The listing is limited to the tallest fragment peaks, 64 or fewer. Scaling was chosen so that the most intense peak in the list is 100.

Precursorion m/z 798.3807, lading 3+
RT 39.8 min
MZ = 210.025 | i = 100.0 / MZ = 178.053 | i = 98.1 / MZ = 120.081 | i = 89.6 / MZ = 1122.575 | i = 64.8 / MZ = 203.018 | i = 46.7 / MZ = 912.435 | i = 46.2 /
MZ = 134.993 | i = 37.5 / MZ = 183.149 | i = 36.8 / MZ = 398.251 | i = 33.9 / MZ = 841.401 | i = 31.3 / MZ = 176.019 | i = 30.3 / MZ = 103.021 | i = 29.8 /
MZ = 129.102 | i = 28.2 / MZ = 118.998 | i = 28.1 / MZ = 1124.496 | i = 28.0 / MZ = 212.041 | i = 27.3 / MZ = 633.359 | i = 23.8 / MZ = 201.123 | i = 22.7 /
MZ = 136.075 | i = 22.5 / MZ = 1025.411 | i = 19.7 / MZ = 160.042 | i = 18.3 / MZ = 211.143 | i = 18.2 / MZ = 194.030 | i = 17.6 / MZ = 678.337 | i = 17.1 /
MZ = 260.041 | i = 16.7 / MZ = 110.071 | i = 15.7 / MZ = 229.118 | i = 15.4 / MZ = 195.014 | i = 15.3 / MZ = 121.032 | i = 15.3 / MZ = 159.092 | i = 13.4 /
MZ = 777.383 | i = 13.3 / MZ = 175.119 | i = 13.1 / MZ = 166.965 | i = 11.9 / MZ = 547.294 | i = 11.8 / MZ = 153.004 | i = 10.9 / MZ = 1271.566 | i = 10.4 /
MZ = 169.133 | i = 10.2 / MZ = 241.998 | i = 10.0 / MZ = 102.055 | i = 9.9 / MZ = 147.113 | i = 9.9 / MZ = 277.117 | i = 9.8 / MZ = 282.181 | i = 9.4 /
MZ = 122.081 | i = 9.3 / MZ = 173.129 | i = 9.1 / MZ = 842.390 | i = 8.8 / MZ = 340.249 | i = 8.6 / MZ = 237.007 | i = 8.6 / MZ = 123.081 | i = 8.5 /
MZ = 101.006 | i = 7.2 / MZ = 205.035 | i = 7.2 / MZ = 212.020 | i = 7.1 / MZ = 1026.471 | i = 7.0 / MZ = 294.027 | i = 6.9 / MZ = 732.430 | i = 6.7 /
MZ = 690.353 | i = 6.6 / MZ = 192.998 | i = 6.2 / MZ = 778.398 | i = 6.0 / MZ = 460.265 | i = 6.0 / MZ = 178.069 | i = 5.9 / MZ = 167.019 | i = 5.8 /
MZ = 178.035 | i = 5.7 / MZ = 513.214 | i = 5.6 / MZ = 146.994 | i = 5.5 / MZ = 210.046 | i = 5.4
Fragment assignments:
175.12  y1 +R
460.27  y3 +WV
547.29  y4 +S
678.34  y5 +M
841.40  y6 +Y
912.44  y7 +A
1122.58  y9 +PI
201.12  b2 +LS
1025.41  b9
513.21  b9^2+
1124.50  b10 +V
1271.57  b11 +F
173.13  a2
282.18  internal PIA
102.06  Imm-E
120.08  Imm-F
136.08  Imm-Y
159.09  Imm-W
Likeliest peptide: LSCKDFDSEVFPIAYMSWVR - very high
PTMs: none
Precursor mass error: -1.2 ppm
Backbone bonds with an ion: 10 of 19
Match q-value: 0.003

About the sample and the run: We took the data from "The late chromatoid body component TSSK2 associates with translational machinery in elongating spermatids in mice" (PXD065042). The sample was sourced from Mus musculus. Recorded for this sample: strain: C57BL/6; material: testis lysate; treatment: anti-TSSK2 immunoprecipitation; extract: co-immunoprecipitation on Protein G beads. Proteins were subjected to digestion with trypsin. Recorded with HCD fragmentation (instrument: Q Exactive HF).